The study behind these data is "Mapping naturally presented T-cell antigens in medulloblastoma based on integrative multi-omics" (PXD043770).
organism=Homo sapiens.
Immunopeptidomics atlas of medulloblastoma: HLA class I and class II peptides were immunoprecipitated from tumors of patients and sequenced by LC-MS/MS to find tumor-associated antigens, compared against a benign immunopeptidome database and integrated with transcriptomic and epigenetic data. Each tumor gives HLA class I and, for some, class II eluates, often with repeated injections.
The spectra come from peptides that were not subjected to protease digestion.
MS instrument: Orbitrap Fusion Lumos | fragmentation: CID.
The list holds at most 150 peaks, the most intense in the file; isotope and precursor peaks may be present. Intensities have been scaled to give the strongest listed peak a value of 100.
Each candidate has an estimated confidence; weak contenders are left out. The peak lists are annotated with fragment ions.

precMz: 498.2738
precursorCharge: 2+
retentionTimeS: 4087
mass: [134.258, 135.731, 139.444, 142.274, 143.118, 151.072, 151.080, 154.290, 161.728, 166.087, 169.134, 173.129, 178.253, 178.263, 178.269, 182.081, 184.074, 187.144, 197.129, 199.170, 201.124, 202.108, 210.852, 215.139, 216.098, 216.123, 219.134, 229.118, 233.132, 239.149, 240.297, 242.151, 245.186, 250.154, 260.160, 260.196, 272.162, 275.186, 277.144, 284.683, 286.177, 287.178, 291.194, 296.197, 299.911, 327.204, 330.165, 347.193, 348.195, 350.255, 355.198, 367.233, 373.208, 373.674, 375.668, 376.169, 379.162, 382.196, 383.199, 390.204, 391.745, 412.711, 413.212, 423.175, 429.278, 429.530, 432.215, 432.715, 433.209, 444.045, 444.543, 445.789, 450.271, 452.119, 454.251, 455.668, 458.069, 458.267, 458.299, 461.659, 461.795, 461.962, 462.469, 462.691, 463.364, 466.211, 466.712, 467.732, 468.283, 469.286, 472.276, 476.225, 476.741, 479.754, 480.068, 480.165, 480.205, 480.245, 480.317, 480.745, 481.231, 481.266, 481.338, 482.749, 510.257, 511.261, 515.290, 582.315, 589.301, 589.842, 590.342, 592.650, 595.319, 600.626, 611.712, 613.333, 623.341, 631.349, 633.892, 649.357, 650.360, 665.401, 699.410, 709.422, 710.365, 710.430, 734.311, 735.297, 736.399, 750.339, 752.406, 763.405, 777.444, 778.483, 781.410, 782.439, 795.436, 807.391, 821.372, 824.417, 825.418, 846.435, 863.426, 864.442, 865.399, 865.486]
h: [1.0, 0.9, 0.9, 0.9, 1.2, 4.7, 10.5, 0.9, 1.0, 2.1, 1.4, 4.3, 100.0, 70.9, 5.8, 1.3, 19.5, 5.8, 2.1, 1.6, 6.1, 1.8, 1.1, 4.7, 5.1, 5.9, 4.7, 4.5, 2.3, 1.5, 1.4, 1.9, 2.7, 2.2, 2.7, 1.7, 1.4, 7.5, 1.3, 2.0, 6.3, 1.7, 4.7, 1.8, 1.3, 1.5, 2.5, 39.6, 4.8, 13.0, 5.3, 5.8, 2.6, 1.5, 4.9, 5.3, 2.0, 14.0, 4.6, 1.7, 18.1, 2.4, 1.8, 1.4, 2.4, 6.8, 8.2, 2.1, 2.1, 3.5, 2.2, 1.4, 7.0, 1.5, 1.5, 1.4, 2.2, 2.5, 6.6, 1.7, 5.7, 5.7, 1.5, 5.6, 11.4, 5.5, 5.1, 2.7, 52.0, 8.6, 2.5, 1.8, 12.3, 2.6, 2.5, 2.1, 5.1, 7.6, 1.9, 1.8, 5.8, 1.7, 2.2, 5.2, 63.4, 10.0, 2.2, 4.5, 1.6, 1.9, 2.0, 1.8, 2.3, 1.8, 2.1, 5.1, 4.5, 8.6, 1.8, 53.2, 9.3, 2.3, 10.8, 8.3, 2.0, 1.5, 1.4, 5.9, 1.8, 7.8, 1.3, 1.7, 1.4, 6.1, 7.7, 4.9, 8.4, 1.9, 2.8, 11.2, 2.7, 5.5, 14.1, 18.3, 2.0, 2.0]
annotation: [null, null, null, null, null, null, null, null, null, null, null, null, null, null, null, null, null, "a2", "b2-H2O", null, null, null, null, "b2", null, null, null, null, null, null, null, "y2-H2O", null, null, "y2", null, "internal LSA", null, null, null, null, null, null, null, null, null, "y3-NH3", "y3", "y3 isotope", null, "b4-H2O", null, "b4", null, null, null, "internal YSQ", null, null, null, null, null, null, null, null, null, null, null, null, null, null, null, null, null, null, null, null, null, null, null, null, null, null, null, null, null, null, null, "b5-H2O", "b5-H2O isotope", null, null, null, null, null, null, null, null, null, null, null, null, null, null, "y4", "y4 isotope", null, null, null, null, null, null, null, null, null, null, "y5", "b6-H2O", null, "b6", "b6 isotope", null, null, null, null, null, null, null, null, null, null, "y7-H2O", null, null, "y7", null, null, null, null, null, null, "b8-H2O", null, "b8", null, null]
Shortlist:
#1 TLSAIYSQL (95%)
Mods: none
Formula: C45H74N10O15
Calculated mass: 994.5335 Da
Precursor mass error: -0.5 ppm
Observed mass: 994.533 Da
Stretches of unproven order: T1-L2, S3-A4